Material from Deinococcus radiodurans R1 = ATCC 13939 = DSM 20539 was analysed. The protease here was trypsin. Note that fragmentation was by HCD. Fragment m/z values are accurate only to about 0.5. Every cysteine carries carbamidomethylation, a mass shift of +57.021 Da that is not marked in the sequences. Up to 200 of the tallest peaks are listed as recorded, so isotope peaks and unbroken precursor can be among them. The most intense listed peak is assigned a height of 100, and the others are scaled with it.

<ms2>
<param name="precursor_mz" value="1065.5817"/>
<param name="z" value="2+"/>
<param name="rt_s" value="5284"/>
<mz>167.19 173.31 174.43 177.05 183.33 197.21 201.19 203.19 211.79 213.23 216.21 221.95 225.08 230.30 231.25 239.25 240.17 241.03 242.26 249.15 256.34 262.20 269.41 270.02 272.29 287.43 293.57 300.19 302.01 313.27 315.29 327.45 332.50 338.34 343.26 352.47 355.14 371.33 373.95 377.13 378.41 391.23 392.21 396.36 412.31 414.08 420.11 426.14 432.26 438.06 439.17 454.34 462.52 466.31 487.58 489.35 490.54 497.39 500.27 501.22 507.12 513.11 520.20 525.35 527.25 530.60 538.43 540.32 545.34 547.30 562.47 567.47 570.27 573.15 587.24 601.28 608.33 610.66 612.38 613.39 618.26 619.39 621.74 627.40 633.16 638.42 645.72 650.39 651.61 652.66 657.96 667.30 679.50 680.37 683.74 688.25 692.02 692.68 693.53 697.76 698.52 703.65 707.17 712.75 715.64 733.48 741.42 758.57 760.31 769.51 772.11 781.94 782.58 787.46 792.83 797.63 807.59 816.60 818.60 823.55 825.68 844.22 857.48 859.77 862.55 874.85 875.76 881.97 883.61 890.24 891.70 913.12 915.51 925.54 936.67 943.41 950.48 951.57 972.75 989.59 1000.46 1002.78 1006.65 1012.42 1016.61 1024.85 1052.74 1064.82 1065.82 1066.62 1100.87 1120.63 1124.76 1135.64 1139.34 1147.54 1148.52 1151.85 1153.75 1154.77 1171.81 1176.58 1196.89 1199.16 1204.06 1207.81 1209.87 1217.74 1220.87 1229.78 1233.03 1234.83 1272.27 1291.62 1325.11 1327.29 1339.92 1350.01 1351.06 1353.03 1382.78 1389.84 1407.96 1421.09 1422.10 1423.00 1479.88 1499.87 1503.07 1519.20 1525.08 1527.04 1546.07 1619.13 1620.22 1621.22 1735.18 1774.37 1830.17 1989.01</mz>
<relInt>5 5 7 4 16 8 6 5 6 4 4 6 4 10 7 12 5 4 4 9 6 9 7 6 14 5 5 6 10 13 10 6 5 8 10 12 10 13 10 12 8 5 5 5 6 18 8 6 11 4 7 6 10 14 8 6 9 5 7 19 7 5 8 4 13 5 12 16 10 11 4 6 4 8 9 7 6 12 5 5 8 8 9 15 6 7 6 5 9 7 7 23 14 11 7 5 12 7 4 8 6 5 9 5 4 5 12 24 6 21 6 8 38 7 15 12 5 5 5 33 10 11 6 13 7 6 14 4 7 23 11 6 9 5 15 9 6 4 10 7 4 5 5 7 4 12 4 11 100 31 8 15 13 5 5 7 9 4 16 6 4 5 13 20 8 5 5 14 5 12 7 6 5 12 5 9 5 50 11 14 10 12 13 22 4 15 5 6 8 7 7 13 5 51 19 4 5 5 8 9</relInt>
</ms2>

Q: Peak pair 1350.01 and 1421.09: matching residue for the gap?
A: The step is 71.08; alanine (A) has residue mass 71.04 and matches it.

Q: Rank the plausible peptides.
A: [+42.0106]-TTGPIPTAPVTTGAPLGAAAAPR [firm]

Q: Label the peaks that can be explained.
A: y2 272.29, y3 343.26, a4 371.33, y4-H2O 396.36, y4 414.08, y6-H2O 538.43, y7 613.39, y9 823.55, y12 1052.74, y13 1153.75, y13 isotope 1154.77, y15 1350.01, y15 isotope 1351.06, y16 1421.09, y16 isotope 1422.10, b16-H2O 1499.87, y18 1619.13, y18 isotope 1620.22

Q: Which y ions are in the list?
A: y2, y3, y4, y7, y9, y12, y13, y15, y16 and y18.

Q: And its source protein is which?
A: Peptide ABC transporter, ATP-binding protein (DR_1567, Q9RU28), residues 2 to 24.